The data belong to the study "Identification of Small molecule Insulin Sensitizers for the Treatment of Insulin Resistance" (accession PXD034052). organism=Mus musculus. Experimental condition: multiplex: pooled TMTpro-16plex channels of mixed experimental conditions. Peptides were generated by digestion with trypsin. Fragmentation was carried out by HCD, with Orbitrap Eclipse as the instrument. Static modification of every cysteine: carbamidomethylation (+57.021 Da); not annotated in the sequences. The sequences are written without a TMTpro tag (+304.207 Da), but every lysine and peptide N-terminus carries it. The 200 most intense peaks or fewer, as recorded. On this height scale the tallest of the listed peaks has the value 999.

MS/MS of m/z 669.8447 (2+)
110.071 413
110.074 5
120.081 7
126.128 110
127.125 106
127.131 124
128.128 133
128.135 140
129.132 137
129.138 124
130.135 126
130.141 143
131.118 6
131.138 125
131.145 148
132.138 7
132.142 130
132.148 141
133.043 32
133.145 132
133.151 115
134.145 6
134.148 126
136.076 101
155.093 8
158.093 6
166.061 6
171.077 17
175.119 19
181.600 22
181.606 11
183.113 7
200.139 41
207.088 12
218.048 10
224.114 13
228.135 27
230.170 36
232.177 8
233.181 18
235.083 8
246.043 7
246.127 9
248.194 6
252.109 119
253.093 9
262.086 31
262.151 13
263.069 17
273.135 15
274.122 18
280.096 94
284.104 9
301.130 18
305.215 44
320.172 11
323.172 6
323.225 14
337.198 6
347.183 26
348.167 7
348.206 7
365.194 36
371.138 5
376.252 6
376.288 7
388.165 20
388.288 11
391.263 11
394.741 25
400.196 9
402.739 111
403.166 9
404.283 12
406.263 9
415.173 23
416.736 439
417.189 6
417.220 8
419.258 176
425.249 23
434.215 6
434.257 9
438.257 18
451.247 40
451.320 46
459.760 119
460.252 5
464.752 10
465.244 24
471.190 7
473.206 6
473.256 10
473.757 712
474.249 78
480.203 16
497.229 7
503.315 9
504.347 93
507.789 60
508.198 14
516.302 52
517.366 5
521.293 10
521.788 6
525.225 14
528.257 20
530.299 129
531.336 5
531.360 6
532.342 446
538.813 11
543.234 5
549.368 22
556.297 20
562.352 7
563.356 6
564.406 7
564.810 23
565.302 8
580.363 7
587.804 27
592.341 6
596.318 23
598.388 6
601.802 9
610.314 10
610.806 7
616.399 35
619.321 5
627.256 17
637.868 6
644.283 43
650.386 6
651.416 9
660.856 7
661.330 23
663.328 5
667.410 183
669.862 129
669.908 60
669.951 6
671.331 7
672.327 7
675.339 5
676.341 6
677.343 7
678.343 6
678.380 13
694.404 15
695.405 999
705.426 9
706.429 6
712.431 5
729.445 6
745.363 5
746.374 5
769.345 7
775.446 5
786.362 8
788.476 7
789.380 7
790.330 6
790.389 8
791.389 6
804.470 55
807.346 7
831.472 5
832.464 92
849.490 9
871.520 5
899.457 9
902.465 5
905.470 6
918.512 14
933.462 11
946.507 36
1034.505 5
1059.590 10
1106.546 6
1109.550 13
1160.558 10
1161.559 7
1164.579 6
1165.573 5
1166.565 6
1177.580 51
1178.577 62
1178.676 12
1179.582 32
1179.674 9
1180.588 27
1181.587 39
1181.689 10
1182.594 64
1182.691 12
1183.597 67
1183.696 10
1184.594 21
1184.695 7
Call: NLYHNLCT (confidence 0.99)
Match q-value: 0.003
From protein: DNA replication licensing factor MCM6 (Mcm6, P97311)
Location: 345-352
Peptide ends: one end was not made by the enzyme
Order not fixed by the main ion series: none
Ion assignments: imm. H 110.071, tag reporter 126.128, tag reporter 127.125, tag reporter 127.131, tag reporter 128.128, tag reporter 128.135, tag reporter 129.132, tag reporter 129.138, tag reporter 130.135, tag reporter 130.141, tag reporter 131.138, tag reporter 131.145, tag reporter 132.138, tag reporter 132.142, tag reporter 132.148, imm. C(cam) 133.043, tag reporter 133.145, tag reporter 133.151, tag reporter 134.145, tag reporter 134.148, imm. Y 136.076, int. NL-CO 200.139, int. HN-CO 224.114, int. NL 228.135, int. LC-CO 246.127, int. HN 252.109, y2-H2O 262.086, int. YH-CO 273.135, int. LC 274.122, y2 280.096, int. YH 301.130, whole tag 305.215, int. HNL 365.194, int. NLC 388.165, a1 391.263, int. YHN 415.173, b4++ 416.736, b1 419.258, b5-H2O++ 464.752, b5-NH3++ 465.244, b5++ 473.757, a2 504.347, b6-H2O++ 521.293, b6-NH3++ 521.788, int. HNLC 525.225, int. LYHN 528.257, b6++ 530.299, b2 532.342, b7-NH3++ 601.802, b7++ 610.314, y5-NH3 627.256, y5 644.283, precursor-NH3++ 661.330, a3 667.410, b3-NH3 678.380, b3 695.405, a4 804.470, y6 807.346, b4 832.464, a5 918.512, b5 946.507, b6 1059.590